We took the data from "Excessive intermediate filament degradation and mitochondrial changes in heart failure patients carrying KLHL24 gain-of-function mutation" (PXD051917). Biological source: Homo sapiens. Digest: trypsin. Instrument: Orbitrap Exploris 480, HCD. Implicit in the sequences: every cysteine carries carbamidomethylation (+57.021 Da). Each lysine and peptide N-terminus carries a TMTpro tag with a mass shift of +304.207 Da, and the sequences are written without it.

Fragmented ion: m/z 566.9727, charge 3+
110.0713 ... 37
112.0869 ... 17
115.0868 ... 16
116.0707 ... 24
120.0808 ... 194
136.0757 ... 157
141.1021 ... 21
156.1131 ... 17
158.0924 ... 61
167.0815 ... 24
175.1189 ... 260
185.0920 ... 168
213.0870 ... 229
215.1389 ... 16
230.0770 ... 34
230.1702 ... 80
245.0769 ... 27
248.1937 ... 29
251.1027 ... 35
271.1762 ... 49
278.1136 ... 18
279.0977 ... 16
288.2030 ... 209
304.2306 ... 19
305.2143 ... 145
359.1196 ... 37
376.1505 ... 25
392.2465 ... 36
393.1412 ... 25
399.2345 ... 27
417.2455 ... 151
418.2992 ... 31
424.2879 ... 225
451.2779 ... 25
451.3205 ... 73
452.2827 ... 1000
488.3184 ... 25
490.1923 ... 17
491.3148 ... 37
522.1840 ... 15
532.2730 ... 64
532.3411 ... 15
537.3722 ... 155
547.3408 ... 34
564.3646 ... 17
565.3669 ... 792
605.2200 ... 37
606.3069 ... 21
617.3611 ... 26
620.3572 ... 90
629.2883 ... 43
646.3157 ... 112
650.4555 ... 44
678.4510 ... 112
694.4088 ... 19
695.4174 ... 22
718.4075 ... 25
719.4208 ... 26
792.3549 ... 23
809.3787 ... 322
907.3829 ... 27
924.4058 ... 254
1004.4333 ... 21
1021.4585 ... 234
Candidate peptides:
* FLIPDYNDEIR	confident
Modified residues: only the fixed ones
Chemical formula: C72[13C]7H120N16[15N]2O23
Backbone bonds with an ion: 10 of 10
Protein: KH domain-containing, RNA-binding, signal transduction-associated protein 3 (KHDRBS3, O75525)
Fragment assignments:
112.0869,immonium R-NH3
120.0808,immonium F
136.0757,immonium Y
158.0924,y1-NH3+
175.1189,y1+
185.0920,int. PD-CO
213.0870,int. PD
230.0770,int. ND
245.0769,int. DE
251.1027,int. DY-CO
271.1762,y2-NH3+
278.1136,int. YN
279.0977,int. DY
288.2030,y2+
305.2143,cleaved tag
359.1196,int. NDE
376.1505,int. PDY
393.1412,int. DYN
399.2345,y3-H2O+
417.2455,y3+
424.2879,a1+
452.2827,b1+
490.1923,int. PDYN
522.1840,int. YNDE
532.2730,y4+
537.3722,a2+
565.3669,b2+
605.2200,int. PDYND
629.2883,y5-NH3+
646.3157,y5+
650.4555,a3+
678.4510,b3+
792.3549,y6-NH3+
809.3787,y6+
907.3829,y7-NH3+
924.4058,y7+
1004.4333,y8-NH3+
1021.4585,y8+
Probably co-isolated: SVEVNFTESLLR, 3+, precursor 566.65. Ions: y4+ 488.3184, b2+ 491.3148, y5+ 617.3611, b3+ 620.3572, y6+ 718.4075, b4+ 719.4208